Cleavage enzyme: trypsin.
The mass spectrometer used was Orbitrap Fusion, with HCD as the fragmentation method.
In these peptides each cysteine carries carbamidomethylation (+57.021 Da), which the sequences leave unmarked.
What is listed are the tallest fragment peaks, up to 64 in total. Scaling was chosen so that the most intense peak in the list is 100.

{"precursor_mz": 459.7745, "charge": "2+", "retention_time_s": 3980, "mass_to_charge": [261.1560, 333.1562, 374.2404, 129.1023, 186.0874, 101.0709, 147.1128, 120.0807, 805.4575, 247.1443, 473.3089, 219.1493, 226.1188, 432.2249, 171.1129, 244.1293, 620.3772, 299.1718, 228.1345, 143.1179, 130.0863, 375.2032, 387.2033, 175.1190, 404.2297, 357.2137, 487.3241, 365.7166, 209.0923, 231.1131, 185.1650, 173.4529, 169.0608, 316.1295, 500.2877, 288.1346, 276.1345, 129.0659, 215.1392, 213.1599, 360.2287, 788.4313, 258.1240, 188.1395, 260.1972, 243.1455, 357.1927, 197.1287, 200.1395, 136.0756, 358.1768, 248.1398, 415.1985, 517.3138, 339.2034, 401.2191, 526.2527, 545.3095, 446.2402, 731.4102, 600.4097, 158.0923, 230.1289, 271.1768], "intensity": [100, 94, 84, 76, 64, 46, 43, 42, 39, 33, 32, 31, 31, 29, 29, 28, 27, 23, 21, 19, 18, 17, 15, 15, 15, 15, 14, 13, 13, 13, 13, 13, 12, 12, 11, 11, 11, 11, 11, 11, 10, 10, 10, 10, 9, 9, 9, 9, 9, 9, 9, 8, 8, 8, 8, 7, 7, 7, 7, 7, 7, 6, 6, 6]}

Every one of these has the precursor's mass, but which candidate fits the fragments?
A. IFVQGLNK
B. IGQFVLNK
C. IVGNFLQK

Option: B; peptide: IGQFVLNK.

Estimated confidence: secure, 99%
Annotation: 101.07 [immonium Q] | 120.08 [immonium F] | 129.10 [y1-H2O] | 130.09 [y1-NH3] | 143.12 [a2] | 147.11 [y1] | 171.11 [b2] | 243.15 [y2-H2O] | 244.13 [y2-NH3] | 261.16 [y2] | 271.18 [a3] | 299.17 [b3] | 333.16 [int. GQF] | 357.21 [y3-NH3] | 360.23 [int. FVL] | 374.24 [y3] | 375.20 [int. QFV] | 432.22 [int. GQFV] | 446.24 [b4] | 473.31 [y4] | 517.31 [a5] | 545.31 [b5] | 620.38 [y5] | 731.41 [y6-NH3] | 788.43 [y7-NH3] | 805.46 [y7]